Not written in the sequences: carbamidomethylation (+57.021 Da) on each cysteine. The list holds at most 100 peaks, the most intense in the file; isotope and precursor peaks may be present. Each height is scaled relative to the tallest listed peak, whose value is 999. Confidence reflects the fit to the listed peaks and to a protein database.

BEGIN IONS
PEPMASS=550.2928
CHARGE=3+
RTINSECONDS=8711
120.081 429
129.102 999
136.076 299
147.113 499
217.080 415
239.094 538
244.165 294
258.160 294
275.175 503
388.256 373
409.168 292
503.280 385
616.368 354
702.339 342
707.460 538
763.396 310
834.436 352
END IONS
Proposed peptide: WVSSEIIAM[+15.9949]IDAAVK
Confidence: high, 99%
Formula: C74H121N17O23S
Cleavages seen: 7 of 14
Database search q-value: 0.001
Measured neutral mass: 1647.857 Da
Assignments:
m/z 129.102: y_1-18
m/z 147.113: y_1
m/z 217.080: internal SE
m/z 503.280: y_5
m/z 388.256: y_4
m/z 616.368: y_6
m/z 834.436: y_8
m/z 702.339: b_6
m/z 763.396: y_7
m/z 258.160: a_2

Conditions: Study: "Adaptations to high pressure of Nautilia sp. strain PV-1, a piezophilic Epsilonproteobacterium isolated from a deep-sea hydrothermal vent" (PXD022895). Sample species: Nautilia sp. PV-1. The sample: strain: PV-1; material: cells; genome: NZ_CP026530. Enzymatic digestion was performed using trypsin. Instrument = Q Exactive HF.